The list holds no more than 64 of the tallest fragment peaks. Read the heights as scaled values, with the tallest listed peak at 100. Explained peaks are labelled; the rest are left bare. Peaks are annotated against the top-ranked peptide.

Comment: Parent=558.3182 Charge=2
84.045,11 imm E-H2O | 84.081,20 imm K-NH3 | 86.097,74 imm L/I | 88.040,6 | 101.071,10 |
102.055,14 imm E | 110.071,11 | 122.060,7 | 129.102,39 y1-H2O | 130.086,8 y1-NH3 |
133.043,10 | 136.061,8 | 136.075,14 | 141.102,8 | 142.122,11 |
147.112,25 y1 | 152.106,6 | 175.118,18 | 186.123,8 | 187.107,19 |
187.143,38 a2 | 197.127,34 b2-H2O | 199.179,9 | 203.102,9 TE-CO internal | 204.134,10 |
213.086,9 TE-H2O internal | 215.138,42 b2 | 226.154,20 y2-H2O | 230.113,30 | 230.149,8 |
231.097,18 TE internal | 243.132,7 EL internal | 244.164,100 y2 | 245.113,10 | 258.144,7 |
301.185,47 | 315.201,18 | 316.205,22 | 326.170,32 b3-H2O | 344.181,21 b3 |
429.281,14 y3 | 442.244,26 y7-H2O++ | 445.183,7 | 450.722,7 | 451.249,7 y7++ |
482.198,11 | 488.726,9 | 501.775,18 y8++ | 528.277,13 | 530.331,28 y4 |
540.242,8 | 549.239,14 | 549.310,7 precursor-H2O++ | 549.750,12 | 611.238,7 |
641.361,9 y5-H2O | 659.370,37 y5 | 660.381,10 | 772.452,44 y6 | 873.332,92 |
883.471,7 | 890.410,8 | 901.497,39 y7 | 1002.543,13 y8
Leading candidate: LTELETK(cam)PK
Confidence in the match: likely
Precursor neutral mass: 1114.622 Da

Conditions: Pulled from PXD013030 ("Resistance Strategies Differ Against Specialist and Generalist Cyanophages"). enzyme=trypsin. For these measurements the instrument was Q Exactive and fragmentation was done by HCD.